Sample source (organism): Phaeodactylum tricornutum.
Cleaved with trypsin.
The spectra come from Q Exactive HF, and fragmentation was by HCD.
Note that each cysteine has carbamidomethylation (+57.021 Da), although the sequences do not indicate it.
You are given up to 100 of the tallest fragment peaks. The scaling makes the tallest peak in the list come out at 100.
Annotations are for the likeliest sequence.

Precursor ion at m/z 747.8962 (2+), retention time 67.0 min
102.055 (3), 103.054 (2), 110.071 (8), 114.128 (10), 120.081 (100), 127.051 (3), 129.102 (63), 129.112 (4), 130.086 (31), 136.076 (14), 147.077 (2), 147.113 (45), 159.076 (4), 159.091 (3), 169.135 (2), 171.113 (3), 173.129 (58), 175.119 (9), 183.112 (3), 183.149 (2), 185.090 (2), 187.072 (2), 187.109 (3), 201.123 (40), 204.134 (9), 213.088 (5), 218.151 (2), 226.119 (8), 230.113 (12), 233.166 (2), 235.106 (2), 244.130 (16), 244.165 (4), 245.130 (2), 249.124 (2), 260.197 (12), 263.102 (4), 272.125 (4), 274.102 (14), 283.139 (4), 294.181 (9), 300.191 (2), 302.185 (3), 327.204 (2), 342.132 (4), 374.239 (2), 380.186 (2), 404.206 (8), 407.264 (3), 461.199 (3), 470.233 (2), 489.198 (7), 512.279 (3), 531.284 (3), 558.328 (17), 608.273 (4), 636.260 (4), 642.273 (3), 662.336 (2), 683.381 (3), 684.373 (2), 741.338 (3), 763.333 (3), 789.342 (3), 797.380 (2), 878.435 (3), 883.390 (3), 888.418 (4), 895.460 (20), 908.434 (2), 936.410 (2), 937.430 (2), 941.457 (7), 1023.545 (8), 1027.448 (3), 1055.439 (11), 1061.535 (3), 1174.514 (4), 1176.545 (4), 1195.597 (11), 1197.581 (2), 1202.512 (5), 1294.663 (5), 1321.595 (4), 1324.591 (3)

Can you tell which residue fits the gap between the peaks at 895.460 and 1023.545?
Observed difference: 128.085. Matching residue: lysine (K). Residue mass: 128.095.

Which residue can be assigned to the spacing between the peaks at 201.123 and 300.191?
The gap amounts to 99.068; the matching residue is valine (V) at residue mass 99.068.

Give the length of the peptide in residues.
13 residues.

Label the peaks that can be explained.
147.113 -> y1, 260.197 -> y2, 407.264 -> y3, 683.381 -> y5, 895.460 -> y7, 1023.545 -> y8, 512.279 -> y8^2+, 1195.597 -> y10, 1294.663 -> y11, 201.123 -> b2, 300.191 -> b3, 941.457 -> b9, 129.102 -> y1-H2O, 130.086 -> y1-NH3, 878.435 -> y7-NH3, 183.112 -> b2-H2O, 173.129 -> a2, 185.090 -> PD-CO internal, 213.088 -> PD internal, 244.130 -> DK internal, 272.125 -> VGD internal, 342.132 -> PDE internal, 489.198 -> PDEF internal, 102.055 -> immonium E, 120.081 -> immonium F

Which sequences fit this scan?
SLVGDKPDEFFLK, near certain, 99%

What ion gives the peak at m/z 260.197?
m/z 260.197 is identified as y2, representing the last 2 residues (LK), charge 1+.

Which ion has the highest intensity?
mz=120.081; ion=immonium F; description=the immonium ion of phenylalanine